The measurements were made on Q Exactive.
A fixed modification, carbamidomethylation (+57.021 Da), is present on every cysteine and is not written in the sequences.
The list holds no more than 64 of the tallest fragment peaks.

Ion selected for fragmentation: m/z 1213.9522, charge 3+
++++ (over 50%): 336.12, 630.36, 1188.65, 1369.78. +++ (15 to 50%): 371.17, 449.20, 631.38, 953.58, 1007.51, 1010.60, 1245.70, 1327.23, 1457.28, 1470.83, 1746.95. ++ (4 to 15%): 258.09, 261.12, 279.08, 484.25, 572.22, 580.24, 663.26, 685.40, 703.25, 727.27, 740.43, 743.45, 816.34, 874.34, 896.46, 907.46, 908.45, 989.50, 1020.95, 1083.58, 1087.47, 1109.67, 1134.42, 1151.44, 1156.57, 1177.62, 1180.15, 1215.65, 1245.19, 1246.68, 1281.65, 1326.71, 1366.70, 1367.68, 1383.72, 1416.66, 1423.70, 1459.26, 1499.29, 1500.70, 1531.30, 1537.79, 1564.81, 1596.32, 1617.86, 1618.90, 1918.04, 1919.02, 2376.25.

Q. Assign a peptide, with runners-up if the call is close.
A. DGYIMM[Oxidation]FNYLPITFGDKFTPYVGPIIPCILK (95%)

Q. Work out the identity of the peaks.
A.
m/z 630.36: y5
m/z 743.45: y6
m/z 953.58: y8
m/z 1010.60: y9
m/z 1109.67: y10
m/z 1369.78: y12
m/z 685.40: y12^2
m/z 1470.83: y13
m/z 1918.04: y17
m/z 1083.58: y19^2
m/z 2376.25: y21
m/z 1188.65: y21^2
m/z 1245.19: y22^2
m/z 1326.71: y23^2
m/z 1383.72: y24^2
m/z 1457.28: y25^2
m/z 1596.32: y27^2
m/z 336.12: b3
m/z 449.20: b4
m/z 580.24: b5
m/z 727.27: b6
m/z 874.34: b7
m/z 1151.44: b9
m/z 1180.15: y21-NH3^2
m/z 1134.42: b9-NH3
m/z 258.09: internal PC
m/z 261.12: internal PY
m/z 279.08: internal MM[Oxidation]
m/z 371.17: internal IPC
m/z 484.25: internal IIPC
m/z 572.22: internal M[Oxidation]FNY
m/z 1245.70: y22^2 13C
m/z 1919.02: y17 13C

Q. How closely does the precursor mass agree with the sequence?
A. The calculated m/z comes out at 1213.9495, for an error of +2.2 ppm.

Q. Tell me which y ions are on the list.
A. y5, y6, y8, y9, y10, y12, y13, y17, y19, y21, y22, y23, y24, y25 and y27.

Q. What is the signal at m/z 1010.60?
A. Peak at m/z 1010.60, assigned y9: the last 9 residues (GPIIPCILK), charge 1+.